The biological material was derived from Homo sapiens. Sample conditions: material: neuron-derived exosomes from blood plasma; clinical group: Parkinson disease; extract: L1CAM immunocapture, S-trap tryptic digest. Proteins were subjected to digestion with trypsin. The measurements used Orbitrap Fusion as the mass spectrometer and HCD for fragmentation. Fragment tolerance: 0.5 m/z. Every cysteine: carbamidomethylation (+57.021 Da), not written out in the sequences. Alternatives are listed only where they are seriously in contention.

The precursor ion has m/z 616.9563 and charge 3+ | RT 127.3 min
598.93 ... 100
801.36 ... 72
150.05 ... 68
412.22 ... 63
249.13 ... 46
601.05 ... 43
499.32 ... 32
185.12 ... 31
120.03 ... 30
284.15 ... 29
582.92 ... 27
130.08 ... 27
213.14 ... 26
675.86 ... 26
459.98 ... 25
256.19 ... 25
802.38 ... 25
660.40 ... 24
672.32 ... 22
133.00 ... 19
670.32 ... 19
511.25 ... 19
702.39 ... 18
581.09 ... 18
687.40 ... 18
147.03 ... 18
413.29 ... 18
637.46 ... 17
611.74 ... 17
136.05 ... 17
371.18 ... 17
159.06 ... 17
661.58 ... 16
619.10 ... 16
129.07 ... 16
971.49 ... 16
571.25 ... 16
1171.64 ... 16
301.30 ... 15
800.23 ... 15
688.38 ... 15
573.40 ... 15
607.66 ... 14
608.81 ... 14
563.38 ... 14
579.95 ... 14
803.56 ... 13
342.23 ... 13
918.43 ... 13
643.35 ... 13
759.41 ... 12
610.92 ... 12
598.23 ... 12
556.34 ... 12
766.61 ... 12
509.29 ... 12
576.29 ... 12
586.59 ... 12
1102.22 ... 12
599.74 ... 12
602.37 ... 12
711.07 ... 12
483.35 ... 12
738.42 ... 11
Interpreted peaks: b8 = 801.36, y1 = 150.05, y2 = 249.13, a2 = 185.12, b2 = 213.14, b8 13C = 802.38, y5 = 660.40, b7 = 672.32, W immonium = 159.06, b10 = 971.49, y4 = 563.38, b3 = 342.23, y8-NH3 = 918.43, precursor-H2O+++ = 610.92
Likeliest peptide: IVEGSDAEIGMSPWQVM - 99%
Modifications: none | Molecular formula: C80H125N19O27S2 | Calculated monoisotopic mass: 1847.8434 Da | Intensity explained: 28% | Backbone bonds with an ion: 9 of 16 | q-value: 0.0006 | Protein match: Prothrombin (F2, P00734) | Organism: Homo sapiens | Precursor neutral mass: 1847.847 Da | Order taken from the database: I1-V2, G4-A7, I9-G10, M11-S12, W14-Q15